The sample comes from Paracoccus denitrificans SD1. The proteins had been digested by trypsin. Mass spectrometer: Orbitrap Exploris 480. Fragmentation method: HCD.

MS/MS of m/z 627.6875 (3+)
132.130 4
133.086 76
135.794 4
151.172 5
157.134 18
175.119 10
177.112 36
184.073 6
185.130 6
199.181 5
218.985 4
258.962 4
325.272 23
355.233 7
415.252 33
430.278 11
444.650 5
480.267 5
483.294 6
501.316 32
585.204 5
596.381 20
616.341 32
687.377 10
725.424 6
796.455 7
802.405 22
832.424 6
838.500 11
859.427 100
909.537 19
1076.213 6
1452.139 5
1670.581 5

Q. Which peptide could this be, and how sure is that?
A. IALGQLLEAIGDADAAALR
Match confidence: near certain

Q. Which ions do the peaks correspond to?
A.
  175.119 y1+
  430.278 y4+
  501.316 y5+
  616.341 y6+
  687.377 y7+
  802.405 y8+
  859.427 y9+
  185.130 b2+
  355.233 b4+
  483.294 b5+
  596.381 b6+
  838.500 b8+
  909.537 b9+
  157.134 a2+